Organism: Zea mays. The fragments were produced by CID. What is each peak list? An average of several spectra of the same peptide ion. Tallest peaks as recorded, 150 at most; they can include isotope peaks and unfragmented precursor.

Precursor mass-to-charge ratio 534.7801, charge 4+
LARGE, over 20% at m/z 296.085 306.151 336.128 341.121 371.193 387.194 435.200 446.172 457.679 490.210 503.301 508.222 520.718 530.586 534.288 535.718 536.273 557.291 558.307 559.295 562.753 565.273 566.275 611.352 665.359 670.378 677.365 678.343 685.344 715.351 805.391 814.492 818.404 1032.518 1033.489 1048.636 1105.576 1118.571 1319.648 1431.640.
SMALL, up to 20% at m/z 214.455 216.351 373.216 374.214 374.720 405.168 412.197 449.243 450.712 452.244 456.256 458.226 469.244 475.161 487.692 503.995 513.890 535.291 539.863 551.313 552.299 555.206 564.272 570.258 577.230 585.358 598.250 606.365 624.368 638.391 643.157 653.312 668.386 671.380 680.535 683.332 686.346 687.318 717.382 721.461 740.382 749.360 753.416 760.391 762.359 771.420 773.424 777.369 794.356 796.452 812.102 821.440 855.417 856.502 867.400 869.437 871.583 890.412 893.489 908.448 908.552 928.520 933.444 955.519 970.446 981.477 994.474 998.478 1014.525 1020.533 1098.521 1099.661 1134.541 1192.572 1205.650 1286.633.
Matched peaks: 371.193 y(3)+ +SHK, 458.226 y(4)+ +S, 557.291 y(5)+ +V, 670.378 y(6)+ +I, 771.420 y(7)+ +T, 749.360 b(7)+, 933.444 b(9)+ +PS, 1032.518 b(10)+ +V, 683.332 b(12)++ +FW, 753.416 y(7)-H2O+, 685.344 y(12)-H2O++, 1014.525 b(10)-H2O+, 671.380 y(6)+ iso1
Peptide call: QLQAHGNPSVFWTIVSSHK - 0.90
Molecular formula: C97H146N28O27 | Monoisotopic mass: 2135.0912 Da | Matched intensity: 17%